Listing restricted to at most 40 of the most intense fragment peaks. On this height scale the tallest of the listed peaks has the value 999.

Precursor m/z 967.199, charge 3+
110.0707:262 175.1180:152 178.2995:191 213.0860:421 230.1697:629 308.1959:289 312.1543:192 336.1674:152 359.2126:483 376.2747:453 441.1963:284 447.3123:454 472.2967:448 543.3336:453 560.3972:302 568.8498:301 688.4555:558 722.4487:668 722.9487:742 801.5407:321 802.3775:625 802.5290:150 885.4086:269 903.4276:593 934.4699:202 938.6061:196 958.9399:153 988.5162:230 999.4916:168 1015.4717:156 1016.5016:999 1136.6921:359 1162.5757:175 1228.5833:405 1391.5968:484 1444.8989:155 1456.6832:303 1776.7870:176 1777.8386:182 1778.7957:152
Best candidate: [TMT6plex]-VDENDTLPDVEPPLPTHIQIAK[TMT6plex]
Est. probability: 99%
Chemical formula: C124[13C]8H213N29[15N]2O41 | Bond coverage: 12 of 21 | Source protein: TELO2-interacting protein 1 homolog (Tti1, Q91V83) | Species: Mus musculus | Observed mass: 2898.575 Da | Order not shown by the fragments: V1-D5, P8-D9, V10-E11, P12-L14, P15-T16
Ions assigned: immonium H 110.0707; internal PD 213.0860; cleaved tag 230.1697; internal PPL 308.1959; internal PDV 312.1543; internal PTH 336.1674; y1 376.2747; internal PDVE 441.1963; y2 447.3123; y3 560.3972; y8^2+ 568.8498; y4 688.4555; y11^2+ 722.4487; y11^2+ 13C 722.9487; y5 801.5407; b5 802.3775; b6-18 885.4086; b6 903.4276; y6 938.6061; a7 988.5162; b7-17 999.4916; b7 1016.5016; y8 1136.6921; b9 1228.5833; b11 1456.6832

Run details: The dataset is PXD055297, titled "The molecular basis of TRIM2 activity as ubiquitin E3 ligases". Organisms in this study: Homo sapiens and Mus musculus. Recorded for this sample: method: TMT isobaric labelling, high pH reversed-phase fractionation, nanoLC-MS/MS DDA; fraction: fraction 10. Peptides were produced with trypsin as the protease. The fragmentation method was HCD.